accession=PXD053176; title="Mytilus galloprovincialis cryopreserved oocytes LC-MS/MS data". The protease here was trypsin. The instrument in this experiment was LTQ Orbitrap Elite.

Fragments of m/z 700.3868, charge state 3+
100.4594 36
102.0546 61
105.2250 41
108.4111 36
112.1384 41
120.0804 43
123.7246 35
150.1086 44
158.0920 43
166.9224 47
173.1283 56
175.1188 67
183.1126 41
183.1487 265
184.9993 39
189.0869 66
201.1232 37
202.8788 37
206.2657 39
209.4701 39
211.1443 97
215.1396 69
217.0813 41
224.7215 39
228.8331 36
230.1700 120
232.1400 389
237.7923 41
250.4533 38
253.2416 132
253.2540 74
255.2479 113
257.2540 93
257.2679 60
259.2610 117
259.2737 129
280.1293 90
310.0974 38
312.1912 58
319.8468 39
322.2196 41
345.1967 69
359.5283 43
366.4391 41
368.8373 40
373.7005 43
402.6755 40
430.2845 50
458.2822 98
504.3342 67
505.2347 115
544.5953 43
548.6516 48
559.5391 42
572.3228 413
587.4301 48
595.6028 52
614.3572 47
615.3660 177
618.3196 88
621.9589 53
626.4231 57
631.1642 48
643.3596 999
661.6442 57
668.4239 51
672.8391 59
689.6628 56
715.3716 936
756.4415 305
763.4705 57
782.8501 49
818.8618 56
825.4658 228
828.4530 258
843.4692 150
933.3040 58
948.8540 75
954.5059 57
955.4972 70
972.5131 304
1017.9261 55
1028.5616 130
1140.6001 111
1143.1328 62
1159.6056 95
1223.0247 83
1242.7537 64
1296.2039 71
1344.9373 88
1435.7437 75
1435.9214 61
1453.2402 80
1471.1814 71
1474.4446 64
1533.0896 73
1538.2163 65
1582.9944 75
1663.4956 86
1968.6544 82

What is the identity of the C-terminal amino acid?
It is arginine (R).

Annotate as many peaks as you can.
- 175.1188: y1
- 232.1400: y2
- 505.2347: y5
- 618.3196: y6
- 715.3716: y7
- 828.4530: y8
- 1028.5616: y10
- 345.1967: b1
- 458.2822: b2
- 572.3228: b3
- 643.3596: b4
- 756.4415: b5
- 843.4692: b6
- 972.5131: b7
- 158.0920: y1-NH3
- 825.4658: b6-H2O
- 954.5059: b7-H2O
- 955.4972: b7-NH3
- 1140.6001: b9-H2O
- 430.2845: a2
- 615.3660: a4
- 173.1283: internal LS-CO
- 183.1126: internal LS-H2O
- 183.1487: internal IP-CO
- 189.0869: internal SE-CO
- 201.1232: internal LS
- 211.1443: internal IP
- 215.1396: internal IT
- 217.0813: internal SE
- 312.1912: internal PIT
- 102.0546: imm(E)
- 230.1700: whole tag

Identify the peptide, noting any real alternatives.
(+229.16)-DLNALSEVSIIPITGDGR [very high, 99%]

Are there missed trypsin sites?
None.

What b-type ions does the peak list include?
b1, b2, b3, b4, b5, b6 and b7.

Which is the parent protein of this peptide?
Solute carrier family 26, member 5 (MGAL_10B073175, A0A8B6BRP8), residues 633 to 650.

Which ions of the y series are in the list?
y1, y2, y5, y6, y7, y8 and y10.